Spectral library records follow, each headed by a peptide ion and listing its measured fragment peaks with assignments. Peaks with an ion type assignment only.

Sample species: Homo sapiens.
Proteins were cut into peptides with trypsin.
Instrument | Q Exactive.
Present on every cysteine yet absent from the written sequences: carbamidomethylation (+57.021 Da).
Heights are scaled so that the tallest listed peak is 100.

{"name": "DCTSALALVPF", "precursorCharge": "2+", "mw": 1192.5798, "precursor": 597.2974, "mz": [120.081, 185.128, 263.139, 276.064, 343.196, 362.208, 446.133, 517.169, 535.180, 630.255, 648.261, 701.293, 719.302], "int": [2, 2, 100, 3, 3, 2, 1, 4, 2, 2, 3, 4, 8], "assignment": ["imm(F)", "internal AL", "y(2)", "b(2)", "internal SALA", "y(3)", "b(4)-H2O", "b(5)-H2O", "b(5)", "b(6)-H2O", "b(6)", "b(7)-H2O", "b(7)"]}
Chance of being right: 0.99

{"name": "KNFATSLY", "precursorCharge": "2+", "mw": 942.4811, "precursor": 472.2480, "mz": [120.081, 136.076, 182.081, 243.144, 295.167, 333.154, 373.184, 390.214, 461.250, 544.292, 562.299, 631.322, 632.306, 649.331, 734.424, 745.383, 762.415], "int": [10, 75, 100, 6, 7, 4, 3, 3, 5, 6, 4, 14, 6, 20, 7, 4, 9], "assignment": ["imm(F)", "imm(Y)", "y(1)", "b(2)", "y(2)", "internal NFA", "b(3)-NH3", "b(3)", "b(4)", "b(5)-H2O", "b(5)", "b(6)-H2O", "b(6)-NH3", "b(6)", "a(7)", "b(7)-NH3", "b(7)"]}
Chance of being right: 0.99

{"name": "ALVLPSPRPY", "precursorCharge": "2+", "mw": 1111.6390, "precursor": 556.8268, "mz": [136.076, 157.097, 157.133, 183.150, 185.092, 185.128, 185.165, 211.144, 213.160, 279.134, 284.197, 358.688, 532.287, 619.318, 716.371, 829.455, 928.519], "int": [18, 4, 31, 9, 8, 52, 10, 4, 4, 4, 48, 10, 4, 3, 100, 18, 8], "assignment": ["imm(Y)", "internal PS-CO", "a(2)", "internal LP-CO", "internal PS", "b(2)", "internal LV-CO", "internal LP", "internal LV", "y(2)", "b(3)", "y(6)^2+", "y(4)", "y(5)", "y(6)", "y(7)", "y(8)"]}
Chance of being right: 0.99